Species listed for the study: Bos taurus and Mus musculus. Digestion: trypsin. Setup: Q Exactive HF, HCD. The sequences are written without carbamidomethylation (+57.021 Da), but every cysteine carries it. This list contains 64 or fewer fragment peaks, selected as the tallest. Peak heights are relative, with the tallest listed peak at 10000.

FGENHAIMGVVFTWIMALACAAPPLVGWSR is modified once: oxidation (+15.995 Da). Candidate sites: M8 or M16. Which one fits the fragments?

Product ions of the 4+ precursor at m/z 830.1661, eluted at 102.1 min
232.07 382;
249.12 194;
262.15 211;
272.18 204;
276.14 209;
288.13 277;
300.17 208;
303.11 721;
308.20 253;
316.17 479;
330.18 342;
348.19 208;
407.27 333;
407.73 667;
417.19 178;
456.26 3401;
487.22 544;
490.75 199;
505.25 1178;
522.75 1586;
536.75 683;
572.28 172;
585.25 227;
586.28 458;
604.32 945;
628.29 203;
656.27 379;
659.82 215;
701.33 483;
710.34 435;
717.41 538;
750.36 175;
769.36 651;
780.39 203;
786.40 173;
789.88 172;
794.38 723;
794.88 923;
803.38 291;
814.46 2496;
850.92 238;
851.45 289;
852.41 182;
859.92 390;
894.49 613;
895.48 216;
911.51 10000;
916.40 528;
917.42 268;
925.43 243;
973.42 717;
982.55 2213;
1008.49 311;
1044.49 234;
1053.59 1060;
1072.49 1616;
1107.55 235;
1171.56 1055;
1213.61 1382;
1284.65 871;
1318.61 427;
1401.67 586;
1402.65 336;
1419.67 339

It is on M8, making the peptide FGENHAIM[Oxidation]GVVFTWIMALACAAPPLVGWSR. It is M8, and not M16, that fits b9 at 973.42, b10 at 1072.49 and b11 at 1171.56.

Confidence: 0.99
Fragment ions: 232.07 [int(AC)]; 249.12 [int(FT)]; 262.15 [y2]; 272.18 [int(WI-CO)]; 288.13 [int(TW)]; 300.17 [int(WI)]; 303.11 [int(ACA)]; 308.20 [int(PPL)]; 316.17 [int(IMA)]; 330.18 [int(VFT-H2O)]; 348.19 [int(VFT)]; 407.27 [int(PPLV)]; 407.73 [y7++]; 456.26 [y8++]; 487.22 [b9++]; 505.25 [y4]; 536.75 [b10++]; 585.25 [b5]; 586.28 [b11++]; 604.32 [y5]; 656.27 [b6]; 659.82 [b12++]; 701.33 [b13-H2O++]; 710.34 [b13++]; 717.41 [y6]; 769.36 [b7]; 794.38 [b14-H2O++]; 794.88 [b14-NH3++]; 803.38 [b14++]; 814.46 [y7]; 850.92 [b15-H2O++]; 859.92 [b15++]; 894.49 [y8-NH3]; 911.51 [y8]; 916.40 [b8]; 973.42 [b9]; 982.55 [y9]; 1008.49 [b18-H2O++]; 1044.49 [a10]; 1053.59 [y10]; 1072.49 [b10]; 1171.56 [b11]; 1213.61 [y11]; 1284.65 [y12]; 1318.61 [b12]; 1401.67 [b13-H2O]; 1402.65 [b13-NH3]; 1419.67 [b13]